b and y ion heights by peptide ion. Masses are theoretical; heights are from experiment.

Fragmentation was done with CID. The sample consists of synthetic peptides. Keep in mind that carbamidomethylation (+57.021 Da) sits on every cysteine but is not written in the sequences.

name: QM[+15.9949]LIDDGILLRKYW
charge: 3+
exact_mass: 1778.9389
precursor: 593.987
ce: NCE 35
ms2:
- {mz: 205.097, height: 0.07, assignment: "y1"}
- {mz: 276.101, height: 0.02, assignment: "b2"}
- {mz: 368.160, height: 0.07, assignment: "y2"}
- {mz: 383.224, height: 0.02, assignment: "y5++"}
- {mz: 389.185, height: 0.02, assignment: "b3"}
- {mz: 439.766, height: 0.07, assignment: "y6++"}
- {mz: 496.255, height: 0.04, assignment: "y3"}
- {mz: 496.308, height: 0.04, assignment: "y7++"}
- {mz: 502.269, height: 0.05, assignment: "b4"}
- {mz: 524.819, height: 0.45, assignment: "y8++"}
- {mz: 582.332, height: 0.73, assignment: "y9++"}
- {mz: 617.296, height: 0.02, assignment: "b5"}
- {mz: 639.846, height: 1.00, assignment: "y10++"}
- {mz: 642.853, height: 0.01, assignment: "b11++"}
- {mz: 696.388, height: 0.75, assignment: "y11++"}
- {mz: 732.323, height: 0.03, assignment: "b6"}
- {mz: 752.930, height: 0.81, assignment: "y12++"}
- {mz: 765.441, height: 0.05, assignment: "y5"}
- {mz: 788.432, height: 0.23, assignment: "b13++"}
- {mz: 789.345, height: 0.06, assignment: "b7"}
- {mz: 826.447, height: 0.03, assignment: "y13++"}
- {mz: 878.525, height: 0.04, assignment: "y6"}
- {mz: 902.429, height: 0.01, assignment: "b8"}
- {mz: 991.609, height: 0.01, assignment: "y7"}
- {mz: 1015.513, height: 0.01, assignment: "b9"}
- {mz: 1048.630, height: 0.01, assignment: "y8"}
- {mz: 1128.597, height: 0.01, assignment: "b10"}
- {mz: 1163.657, height: 0.01, assignment: "y9"}
- {mz: 1278.684, height: 0.01, assignment: "y10"}

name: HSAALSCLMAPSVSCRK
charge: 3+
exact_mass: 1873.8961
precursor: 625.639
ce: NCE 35
ms2:
- {mz: 225.098, height: 0.06, assignment: "b2"}
- {mz: 232.126, height: 0.01, assignment: "y3++"}
- {mz: 240.632, height: 0.01, assignment: "b5++"}
- {mz: 275.642, height: 0.01, assignment: "y4++"}
- {mz: 284.148, height: 0.01, assignment: "b6++"}
- {mz: 296.135, height: 0.01, assignment: "b3"}
- {mz: 303.214, height: 0.01, assignment: "y2"}
- {mz: 325.176, height: 0.01, assignment: "y5++"}
- {mz: 364.163, height: 0.01, assignment: "b7++"}
- {mz: 367.172, height: 0.05, assignment: "b4"}
- {mz: 368.692, height: 0.03, assignment: "y6++"}
- {mz: 417.219, height: 0.52, assignment: "y7++"}
- {mz: 420.705, height: 0.12, assignment: "b8++"}
- {mz: 452.737, height: 0.22, assignment: "y8++"}
- {mz: 463.245, height: 0.03, assignment: "y3"}
- {mz: 480.257, height: 0.06, assignment: "b5"}
- {mz: 486.225, height: 0.08, assignment: "b9++"}
- {mz: 518.257, height: 0.07, assignment: "y9++"}
- {mz: 521.744, height: 0.05, assignment: "b10++"}
- {mz: 550.277, height: 0.12, assignment: "y4"}
- {mz: 567.289, height: 0.02, assignment: "b6"}
- {mz: 570.270, height: 0.01, assignment: "b11++"}
- {mz: 574.799, height: 0.02, assignment: "y10++"}
- {mz: 613.786, height: 0.16, assignment: "b12++"}
- {mz: 649.345, height: 0.05, assignment: "y5"}
- {mz: 654.815, height: 0.03, assignment: "y11++"}
- {mz: 663.321, height: 0.01, assignment: "b13++"}
- {mz: 698.331, height: 0.10, assignment: "y12++"}
- {mz: 706.837, height: 0.01, assignment: "b14++"}
- {mz: 727.319, height: 0.12, assignment: "b7"}
- {mz: 736.377, height: 0.09, assignment: "y6"}
- {mz: 754.873, height: 0.06, assignment: "y13++"}
- {mz: 786.852, height: 0.01, assignment: "b15++"}
- {mz: 790.391, height: 0.14, assignment: "y14++"}
- {mz: 825.910, height: 0.52, assignment: "y15++"}
- {mz: 833.430, height: 1.00, assignment: "y7"}
- {mz: 840.403, height: 0.27, assignment: "b8"}
- {mz: 864.903, height: 0.06, assignment: "b16++"}
- {mz: 869.426, height: 0.57, assignment: "y16++"}
- {mz: 904.467, height: 0.20, assignment: "y8"}
- {mz: 971.444, height: 0.09, assignment: "b9"}
- {mz: 1035.507, height: 0.07, assignment: "y9"}
- {mz: 1042.481, height: 0.16, assignment: "b10"}
- {mz: 1148.591, height: 0.01, assignment: "y10"}
- {mz: 1226.566, height: 0.01, assignment: "b12"}
- {mz: 1308.622, height: 0.01, assignment: "y11"}
- {mz: 1325.634, height: 0.01, assignment: "b13"}
- {mz: 1395.654, height: 0.01, assignment: "y12"}
- {mz: 1412.666, height: 0.01, assignment: "b14"}

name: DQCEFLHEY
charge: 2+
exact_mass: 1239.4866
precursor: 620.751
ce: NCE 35
ms2:
- {mz: 182.081, height: 0.03, assignment: "y1"}
- {mz: 244.093, height: 0.28, assignment: "b2"}
- {mz: 281.137, height: 0.01, assignment: "y4++"}
- {mz: 311.124, height: 0.04, assignment: "y2"}
- {mz: 404.123, height: 0.17, assignment: "b3"}
- {mz: 419.193, height: 0.01, assignment: "y6++"}
- {mz: 448.183, height: 0.67, assignment: "y3"}
- {mz: 465.692, height: 0.03, assignment: "b7++"}
- {mz: 499.208, height: 0.14, assignment: "y7++"}
- {mz: 530.214, height: 0.31, assignment: "b8++"}
- {mz: 533.166, height: 0.15, assignment: "b4"}
- {mz: 561.267, height: 0.32, assignment: "y4"}
- {mz: 563.237, height: 0.13, assignment: "y8++"}
- {mz: 680.234, height: 0.14, assignment: "b5"}
- {mz: 708.335, height: 0.51, assignment: "y5"}
- {mz: 793.319, height: 0.35, assignment: "b6"}
- {mz: 837.378, height: 0.45, assignment: "y6"}
- {mz: 930.377, height: 0.12, assignment: "b7"}
- {mz: 997.408, height: 1.00, assignment: "y7"}
- {mz: 1059.420, height: 0.10, assignment: "b8"}

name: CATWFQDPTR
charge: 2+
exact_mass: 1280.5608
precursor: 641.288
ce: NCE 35
ms2:
- {mz: 232.075, height: 0.18, assignment: "b2"}
- {mz: 276.167, height: 0.01, assignment: "y2"}
- {mz: 333.123, height: 0.25, assignment: "b3"}
- {mz: 373.219, height: 0.53, assignment: "y3"}
- {mz: 382.190, height: 0.01, assignment: "y6++"}
- {mz: 475.230, height: 0.05, assignment: "y7++"}
- {mz: 488.246, height: 0.43, assignment: "y4"}
- {mz: 519.202, height: 0.13, assignment: "b4"}
- {mz: 525.754, height: 0.11, assignment: "y8++"}
- {mz: 616.305, height: 0.54, assignment: "y5"}
- {mz: 666.270, height: 0.10, assignment: "b5"}
- {mz: 763.373, height: 1.00, assignment: "y6"}
- {mz: 794.329, height: 0.15, assignment: "b6"}
- {mz: 909.356, height: 0.30, assignment: "b7"}
- {mz: 949.453, height: 0.57, assignment: "y7"}
- {mz: 1006.409, height: 0.01, assignment: "b8"}
- {mz: 1050.500, height: 0.71, assignment: "y8"}
- {mz: 1107.456, height: 0.03, assignment: "b9"}
- {mz: 1121.537, height: 0.01, assignment: "y9"}

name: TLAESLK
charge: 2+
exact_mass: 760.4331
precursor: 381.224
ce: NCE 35
ms2:
- {mz: 147.113, height: 0.01, assignment: "y1"}
- {mz: 215.139, height: 0.30, assignment: "b2"}
- {mz: 260.197, height: 0.01, assignment: "y2"}
- {mz: 274.158, height: 0.01, assignment: "y5++"}
- {mz: 286.176, height: 0.02, assignment: "b3"}
- {mz: 330.700, height: 0.01, assignment: "y6++"}
- {mz: 347.229, height: 0.01, assignment: "y3"}
- {mz: 415.219, height: 0.01, assignment: "b4"}
- {mz: 476.271, height: 0.04, assignment: "y4"}
- {mz: 502.251, height: 0.01, assignment: "b5"}
- {mz: 547.309, height: 1.00, assignment: "y5"}
- {mz: 615.335, height: 0.01, assignment: "b6"}
- {mz: 660.393, height: 0.02, assignment: "y6"}

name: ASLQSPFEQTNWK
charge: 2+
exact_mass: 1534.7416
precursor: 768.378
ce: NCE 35
ms2:
- {mz: 272.160, height: 0.02, assignment: "b3"}
- {mz: 333.192, height: 0.09, assignment: "y2"}
- {mz: 400.219, height: 0.12, assignment: "b4"}
- {mz: 403.196, height: 0.01, assignment: "y6++"}
- {mz: 447.235, height: 0.11, assignment: "y3"}
- {mz: 476.730, height: 0.01, assignment: "y7++"}
- {mz: 487.251, height: 0.19, assignment: "b5"}
- {mz: 525.256, height: 0.05, assignment: "y8++"}
- {mz: 548.283, height: 0.18, assignment: "y4"}
- {mz: 568.772, height: 0.03, assignment: "y9++"}
- {mz: 584.304, height: 0.02, assignment: "b6"}
- {mz: 632.801, height: 0.29, assignment: "y10++"}
- {mz: 676.341, height: 0.18, assignment: "y5"}
- {mz: 689.344, height: 0.39, assignment: "y11++"}
- {mz: 731.372, height: 0.09, assignment: "b7"}
- {mz: 732.859, height: 0.14, assignment: "y12++"}
- {mz: 805.384, height: 0.13, assignment: "y6"}
- {mz: 860.415, height: 0.08, assignment: "b8"}
- {mz: 952.452, height: 0.06, assignment: "y7"}
- {mz: 988.473, height: 0.10, assignment: "b9"}
- {mz: 1049.505, height: 1.00, assignment: "y8"}
- {mz: 1089.521, height: 0.08, assignment: "b10"}
- {mz: 1136.537, height: 0.85, assignment: "y9"}
- {mz: 1203.564, height: 0.09, assignment: "b11"}
- {mz: 1264.596, height: 0.07, assignment: "y10"}
- {mz: 1377.680, height: 0.01, assignment: "y11"}
- {mz: 1389.643, height: 0.09, assignment: "b12"}

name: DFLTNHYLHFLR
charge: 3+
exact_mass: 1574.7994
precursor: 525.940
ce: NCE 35
ms2:
- {mz: 175.119, height: 0.03, assignment: "y1"}
- {mz: 218.139, height: 0.01, assignment: "y3++"}
- {mz: 263.103, height: 0.15, assignment: "b2"}
- {mz: 286.669, height: 0.03, assignment: "y4++"}
- {mz: 288.203, height: 0.01, assignment: "y2"}
- {mz: 343.211, height: 0.01, assignment: "y5++"}
- {mz: 364.672, height: 0.01, assignment: "b6++"}
- {mz: 376.187, height: 0.03, assignment: "b3"}
- {mz: 424.742, height: 0.03, assignment: "y6++"}
- {mz: 435.271, height: 0.06, assignment: "y3"}
- {mz: 446.203, height: 0.01, assignment: "b7++"}
- {mz: 477.234, height: 0.02, assignment: "b4"}
- {mz: 493.272, height: 0.08, assignment: "y7++"}
- {mz: 502.745, height: 0.01, assignment: "b8++"}
- {mz: 550.293, height: 0.08, assignment: "y8++"}
- {mz: 571.275, height: 0.03, assignment: "b9++"}
- {mz: 572.330, height: 0.07, assignment: "y4"}
- {mz: 591.277, height: 0.01, assignment: "b5"}
- {mz: 600.817, height: 0.73, assignment: "y9++"}
- {mz: 644.809, height: 0.01, assignment: "b10++"}
- {mz: 657.359, height: 1.00, assignment: "y10++"}
- {mz: 685.414, height: 0.03, assignment: "y5"}
- {mz: 701.351, height: 0.01, assignment: "b11++"}
- {mz: 728.336, height: 0.01, assignment: "b6"}
- {mz: 730.893, height: 0.01, assignment: "y11++"}
- {mz: 848.478, height: 0.02, assignment: "y6"}
- {mz: 891.400, height: 0.01, assignment: "b7"}
- {mz: 985.537, height: 0.01, assignment: "y7"}
- {mz: 1004.484, height: 0.01, assignment: "b8"}
- {mz: 1099.580, height: 0.01, assignment: "y8"}
- {mz: 1141.542, height: 0.01, assignment: "b9"}
- {mz: 1200.627, height: 0.01, assignment: "y9"}
- {mz: 1288.611, height: 0.01, assignment: "b10"}

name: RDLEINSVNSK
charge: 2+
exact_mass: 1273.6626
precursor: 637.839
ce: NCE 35
ms2:
- {mz: 234.145, height: 0.22, assignment: "y2"}
- {mz: 272.135, height: 0.09, assignment: "b2"}
- {mz: 314.177, height: 0.03, assignment: "b5++"}
- {mz: 348.188, height: 0.35, assignment: "y3"}
- {mz: 371.198, height: 0.01, assignment: "b6++"}
- {mz: 381.211, height: 0.01, assignment: "y7++"}
- {mz: 385.219, height: 0.05, assignment: "b3"}
- {mz: 414.714, height: 0.09, assignment: "b7++"}
- {mz: 445.733, height: 0.01, assignment: "y8++"}
- {mz: 447.256, height: 0.13, assignment: "y4"}
- {mz: 464.248, height: 0.01, assignment: "b8++"}
- {mz: 502.275, height: 0.01, assignment: "y9++"}
- {mz: 514.262, height: 0.44, assignment: "b4"}
- {mz: 521.270, height: 0.01, assignment: "b9++"}
- {mz: 534.288, height: 0.14, assignment: "y5"}
- {mz: 559.788, height: 0.01, assignment: "y10++"}
- {mz: 564.786, height: 0.10, assignment: "b10++"}
- {mz: 627.346, height: 0.36, assignment: "b5"}
- {mz: 648.331, height: 0.10, assignment: "y6"}
- {mz: 741.389, height: 0.34, assignment: "b6"}
- {mz: 761.415, height: 0.23, assignment: "y7"}
- {mz: 828.421, height: 0.30, assignment: "b7"}
- {mz: 890.458, height: 0.05, assignment: "y8"}
- {mz: 927.489, height: 1.00, assignment: "b8"}
- {mz: 1003.542, height: 0.11, assignment: "y9"}
- {mz: 1041.532, height: 0.62, assignment: "b9"}
- {mz: 1118.569, height: 0.06, assignment: "y10"}
- {mz: 1128.564, height: 0.34, assignment: "b10"}

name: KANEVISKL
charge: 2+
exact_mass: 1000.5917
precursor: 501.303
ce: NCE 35
ms2:
- {mz: 200.139, height: 0.03, assignment: "b2"}
- {mz: 222.116, height: 0.01, assignment: "b4++"}
- {mz: 260.197, height: 0.30, assignment: "y2"}
- {mz: 280.194, height: 0.01, assignment: "y5++"}
- {mz: 314.182, height: 0.02, assignment: "b3"}
- {mz: 328.192, height: 0.02, assignment: "b6++"}
- {mz: 347.229, height: 0.30, assignment: "y3"}
- {mz: 435.756, height: 0.41, assignment: "b8++"}
- {mz: 437.256, height: 0.08, assignment: "y8++"}
- {mz: 443.225, height: 0.17, assignment: "b4"}
- {mz: 460.313, height: 0.20, assignment: "y4"}
- {mz: 542.293, height: 0.18, assignment: "b5"}
- {mz: 559.381, height: 0.16, assignment: "y5"}
- {mz: 655.377, height: 1.00, assignment: "b6"}
- {mz: 688.424, height: 0.05, assignment: "y6"}
- {mz: 742.409, height: 0.71, assignment: "b7"}
- {mz: 802.467, height: 0.18, assignment: "y7"}
- {mz: 870.504, height: 0.26, assignment: "b8"}
- {mz: 873.504, height: 0.39, assignment: "y8"}